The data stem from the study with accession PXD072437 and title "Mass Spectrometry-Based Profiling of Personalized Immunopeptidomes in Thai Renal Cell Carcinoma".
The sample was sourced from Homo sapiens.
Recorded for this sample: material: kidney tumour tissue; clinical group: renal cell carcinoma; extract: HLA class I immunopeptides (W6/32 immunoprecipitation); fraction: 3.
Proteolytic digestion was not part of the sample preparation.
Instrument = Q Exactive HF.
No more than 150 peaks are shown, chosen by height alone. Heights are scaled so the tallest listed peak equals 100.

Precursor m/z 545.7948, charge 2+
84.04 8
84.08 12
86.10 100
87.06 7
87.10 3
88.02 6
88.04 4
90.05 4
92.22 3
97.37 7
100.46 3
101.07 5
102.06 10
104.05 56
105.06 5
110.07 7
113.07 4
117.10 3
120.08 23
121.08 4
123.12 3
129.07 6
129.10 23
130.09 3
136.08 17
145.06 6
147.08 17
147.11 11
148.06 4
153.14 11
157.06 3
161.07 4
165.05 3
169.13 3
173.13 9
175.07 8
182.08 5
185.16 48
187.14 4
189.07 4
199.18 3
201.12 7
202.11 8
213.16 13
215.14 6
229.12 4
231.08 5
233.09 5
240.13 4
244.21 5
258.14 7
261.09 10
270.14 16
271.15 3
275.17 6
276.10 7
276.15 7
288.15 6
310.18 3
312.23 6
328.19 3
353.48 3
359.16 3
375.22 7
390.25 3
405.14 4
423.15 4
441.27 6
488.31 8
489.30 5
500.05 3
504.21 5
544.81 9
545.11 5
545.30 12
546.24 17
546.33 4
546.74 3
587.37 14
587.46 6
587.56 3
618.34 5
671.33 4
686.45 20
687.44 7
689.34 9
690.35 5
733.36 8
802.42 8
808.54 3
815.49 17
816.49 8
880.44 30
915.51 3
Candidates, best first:
* SGMEVVLVEK [near certain]
Molecular formula: C47H83N11O16S
Calculated mass: 1089.5740 Da
Error: +1.0 ppm
Intensity explained: 43%
Organism: Homo sapiens
Stretches of unproven order: S1-G2
Fragment matches: 147.11 -> y1; 276.15 -> y2; 375.22 -> y3; 488.31 -> y4; 587.37 -> y5; 686.45 -> y6; 815.49 -> y7; 145.06 -> b2; 276.10 -> b3; 405.14 -> b4; 504.21 -> b5; 129.10 -> y1-18; 130.09 -> y1-17; 258.14 -> y2-18; 310.18 -> internal EVV-18; 312.23 -> internal VVL; 328.19 -> internal EVV; 441.27 -> internal EVVL; 84.04 -> imm(E-18); 84.08 -> imm(K-17); 86.10 -> imm(L/I); 102.06 -> imm(E); 104.05 -> imm(M); 87.10 -> imm(L/I) iso1; 105.06 -> imm(M) iso1; 687.44 -> y6 iso1; 816.49 -> y7 iso1